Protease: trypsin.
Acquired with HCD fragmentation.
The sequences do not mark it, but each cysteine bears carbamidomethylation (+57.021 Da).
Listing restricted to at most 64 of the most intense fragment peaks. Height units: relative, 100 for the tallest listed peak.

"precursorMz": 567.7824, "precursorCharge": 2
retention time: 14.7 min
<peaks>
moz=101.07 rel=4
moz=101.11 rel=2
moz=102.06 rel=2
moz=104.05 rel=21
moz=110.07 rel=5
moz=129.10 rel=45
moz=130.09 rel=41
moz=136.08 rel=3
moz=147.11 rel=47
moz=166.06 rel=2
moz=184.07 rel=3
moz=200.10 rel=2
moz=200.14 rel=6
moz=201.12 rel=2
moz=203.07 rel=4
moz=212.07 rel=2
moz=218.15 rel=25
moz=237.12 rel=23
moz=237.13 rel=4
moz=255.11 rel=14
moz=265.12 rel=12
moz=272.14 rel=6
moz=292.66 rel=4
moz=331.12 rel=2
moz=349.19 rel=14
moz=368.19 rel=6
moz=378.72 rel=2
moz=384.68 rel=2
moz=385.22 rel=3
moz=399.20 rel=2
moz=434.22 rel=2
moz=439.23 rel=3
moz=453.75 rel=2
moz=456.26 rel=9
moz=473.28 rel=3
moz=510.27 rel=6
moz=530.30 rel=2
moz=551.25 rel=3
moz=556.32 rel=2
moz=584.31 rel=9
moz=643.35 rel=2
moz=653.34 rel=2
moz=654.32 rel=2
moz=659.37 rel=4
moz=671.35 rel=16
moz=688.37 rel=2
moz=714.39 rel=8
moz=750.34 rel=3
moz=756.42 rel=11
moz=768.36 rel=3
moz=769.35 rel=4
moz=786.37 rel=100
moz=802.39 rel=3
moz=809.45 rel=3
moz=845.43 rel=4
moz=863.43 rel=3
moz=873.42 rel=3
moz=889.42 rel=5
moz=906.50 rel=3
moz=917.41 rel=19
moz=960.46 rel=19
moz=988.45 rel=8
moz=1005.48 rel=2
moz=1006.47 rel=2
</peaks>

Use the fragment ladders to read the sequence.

At charge 2+, a precursor m/z of 567.7824 gives a neutral mass of 1133.550 Da.

y fragments, read from the C-terminus, starting with one water and one proton (19.018):
y1 147.11: +128.09 = K
y2 218.15: +71.04 = A
y3 349.19: +131.04 = M
y5 551.25: +202.06 = a gap that could be A + M, or D + S
y7 750.34: +199.09 = a gap that could be A + Q
y8 863.43: +113.09 = L/I
The last y ion falls 271.13 short of MH+, which corresponds to a gap that could be D + R

Reading from the N-terminal end, the b series starts at a proton (1.007):
b2 272.14: +271.13 = a gap that could be D + R
b3 385.22: +113.08 = L/I
b4 456.26: +71.04 = A
b5 584.31: +128.05 = Q
b6 671.35: +87.04 = S
b7 786.37: +115.02 = D
b8 917.41: +131.04 = M
b9 988.45: +71.04 = A
Last b -> MH+ - H2O (whole peptide): 128.10 = K

These steps get as far as [gap 271.13]LAQSDMAK, leaving the gaps open. L = Leu or Ile.

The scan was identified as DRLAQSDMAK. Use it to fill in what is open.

271.13 = DR (calculated 271.128)
Total: 1133.550 Da calculated, 1133.550 Da from the precursor.

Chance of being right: 0.99
Assignments:
m/z 147.11: y1
m/z 218.15: y2
m/z 349.19: y3
m/z 551.25: y5
m/z 750.34: y7
m/z 863.43: y8
m/z 510.27: y9++
m/z 272.14: b2
m/z 385.22: b3
m/z 456.26: b4
m/z 584.31: b5
m/z 292.66: b5++
m/z 671.35: b6
m/z 786.37: b7
m/z 917.41: b8
m/z 988.45: b9
m/z 129.10: y1-H2O
m/z 130.09: y1-NH3
m/z 200.14: y2-H2O
m/z 201.12: y2-NH3
m/z 255.11: b2-NH3
m/z 368.19: b3-NH3
m/z 439.23: b4-NH3
m/z 653.34: b6-H2O
m/z 654.32: b6-NH3
m/z 768.36: b7-H2O
m/z 769.35: b7-NH3
m/z 384.68: b7-H2O++
m/z 556.32: a5
m/z 643.35: a6
m/z 889.42: a8
m/z 960.46: a9
m/z 200.10: internal AQ
m/z 203.07: internal SD
m/z 331.12: internal QSD
m/z 101.07: imm. Q
m/z 101.11: imm. K
m/z 104.05: imm. M